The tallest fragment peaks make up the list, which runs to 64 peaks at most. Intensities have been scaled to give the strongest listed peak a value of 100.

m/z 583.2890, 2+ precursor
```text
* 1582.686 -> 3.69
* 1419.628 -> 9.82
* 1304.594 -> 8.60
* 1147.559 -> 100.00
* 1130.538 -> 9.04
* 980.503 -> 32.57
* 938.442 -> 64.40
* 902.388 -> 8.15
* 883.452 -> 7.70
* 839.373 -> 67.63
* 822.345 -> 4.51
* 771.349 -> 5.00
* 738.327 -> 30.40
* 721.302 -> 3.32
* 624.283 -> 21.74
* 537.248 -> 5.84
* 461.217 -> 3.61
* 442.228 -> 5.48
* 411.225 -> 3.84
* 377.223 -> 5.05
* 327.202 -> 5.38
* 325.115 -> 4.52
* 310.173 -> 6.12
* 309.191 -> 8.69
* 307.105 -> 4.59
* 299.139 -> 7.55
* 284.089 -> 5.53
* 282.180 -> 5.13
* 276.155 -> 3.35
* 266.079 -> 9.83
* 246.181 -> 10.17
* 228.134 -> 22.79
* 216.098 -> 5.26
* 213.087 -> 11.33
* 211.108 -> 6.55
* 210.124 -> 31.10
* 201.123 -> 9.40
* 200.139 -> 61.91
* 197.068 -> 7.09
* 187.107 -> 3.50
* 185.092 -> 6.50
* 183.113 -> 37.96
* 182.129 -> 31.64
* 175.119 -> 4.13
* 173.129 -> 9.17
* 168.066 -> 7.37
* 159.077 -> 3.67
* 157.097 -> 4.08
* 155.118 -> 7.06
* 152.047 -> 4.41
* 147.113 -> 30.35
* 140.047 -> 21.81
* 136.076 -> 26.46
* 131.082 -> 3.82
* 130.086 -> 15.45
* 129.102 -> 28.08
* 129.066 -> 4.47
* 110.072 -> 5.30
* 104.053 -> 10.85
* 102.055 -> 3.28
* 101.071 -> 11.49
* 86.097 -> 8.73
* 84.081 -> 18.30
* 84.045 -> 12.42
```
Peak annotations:
m/z 839.373: y7
m/z 938.442: y8
m/z 200.139: a2
m/z 183.113: internal-VT-H2O
m/z 210.124: b2-H2O
m/z 738.327: y6
m/z 147.113: y1
m/z 129.102: y1-H2O
m/z 228.134: b2
m/z 624.283: y5
m/z 84.081: immonium K-NH3
m/z 130.086: y1-NH3
m/z 84.045: immonium Q-NH3
m/z 101.071: a1
m/z 104.053: immonium M
m/z 246.181: y2
m/z 201.123: internal-VT
m/z 173.129: internal-VT-CO
m/z 309.191: b3-H2O
m/z 902.388: b8-H2O
m/z 211.108: b2-NH3
m/z 310.173: b3-NH3
m/z 537.248: y4
m/z 327.202: b3
m/z 216.098: internal-TN
m/z 377.223: y3
m/z 771.349: b7-H2O
m/z 822.345: y7-NH3
m/z 411.225: b4-NH3
m/z 721.302: y6-NH3
Candidate: QVVTNSC(cam)MVK
Match confidence: near certain
Modifications: carbamidomethylation on C7; Chemical formula: C47H84N14O16S2; Mass error: +0.3 ppm; Explained intensity: 59%; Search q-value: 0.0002; From protein: type I protein arginine methyltransferase (NEMVEDRAFT_v1g179399, A7RLI7)

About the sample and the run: The biological source of the sample is Nematostella vectensis. Protein cleavage by trypsin. The instrument was Q Exactive. The peak lists were processed by MaxQuant, which moves fragments of known charge to their 1+ m/z.